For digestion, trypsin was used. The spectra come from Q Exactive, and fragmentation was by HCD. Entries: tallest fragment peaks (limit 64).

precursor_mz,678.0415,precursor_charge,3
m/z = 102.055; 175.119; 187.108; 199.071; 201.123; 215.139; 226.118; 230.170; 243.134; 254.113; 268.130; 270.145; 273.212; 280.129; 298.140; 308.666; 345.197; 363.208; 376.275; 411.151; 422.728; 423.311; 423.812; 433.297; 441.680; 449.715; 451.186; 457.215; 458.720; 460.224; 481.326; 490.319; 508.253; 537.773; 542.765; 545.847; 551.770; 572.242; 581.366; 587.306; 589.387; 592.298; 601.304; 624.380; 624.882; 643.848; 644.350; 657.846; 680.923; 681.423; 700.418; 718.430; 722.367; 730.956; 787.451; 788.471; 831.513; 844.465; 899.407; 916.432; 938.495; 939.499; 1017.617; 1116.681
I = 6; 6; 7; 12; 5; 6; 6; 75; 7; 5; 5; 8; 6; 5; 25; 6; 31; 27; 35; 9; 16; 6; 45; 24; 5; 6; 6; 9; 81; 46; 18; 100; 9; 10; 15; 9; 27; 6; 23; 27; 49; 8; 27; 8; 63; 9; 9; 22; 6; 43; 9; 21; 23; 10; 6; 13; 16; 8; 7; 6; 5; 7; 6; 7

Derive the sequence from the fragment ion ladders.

The precursor ion (m/z 678.0415, charge 3+) has a neutral mass of 2031.103 Da.

y ions in order from the C-terminus, measured from water plus a proton (19.018):
y1 376.275: +357.257 = K(+229.16)
y2 433.297: +57.022 = G
y3 490.319: +57.022 = G
y4 589.387: +99.068 = V
y5 718.430: +129.043 = E
y6 831.513: +113.083 = L/I
y8 1017.617: +186.104 = a gap, perhaps S + V
y9 1116.681: +99.064 = V
Delta (MH+ - last y): 915.43 = a gap (residues unknown)

In the b series, reading runs from the N-terminus and begins at a proton (1.007):
b1 345.197: +344.190 = D with the terminal +229.16
b2 460.224: +115.027 = D
b(n) 916.432: +456.208 = a gap (residues unknown)

Sequence with mass gaps: (tmt)-DD[456.208]V[186.104]LEVGGK(tmt). Leu and Ile weigh the same, so both are written L.

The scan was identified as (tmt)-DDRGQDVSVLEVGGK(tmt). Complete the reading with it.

The gap of 456.208 is RGQD, calculated 456.208.
The gap of 186.104 is SV, calculated 186.100.
Calculated mass 2031.100 Da; observed 2031.103 Da.

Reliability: 0.99
Ion assignments: y1 376.275, y2 433.297, y3 490.319, y4 589.387, y5 718.430, y6 831.513, y8 1017.617, y9 1116.681, y14²⁺ 844.465, b1 345.197, b2 460.224, b3²⁺ 308.666, b6 916.432, b6²⁺ 458.720, b7²⁺ 508.253, b8²⁺ 551.770, b9²⁺ 601.304, b10²⁺ 657.846, b11²⁺ 722.367, y5-H2O 700.418, b6-NH3 899.407, b6-H2O²⁺ 449.715, b8-H2O²⁺ 542.765, b9-H2O²⁺ 592.298, VS internal 187.108, LE-CO internal 215.139, LE internal 243.134, DRGQ internal 457.215, imm E 102.055, intact tag 230.170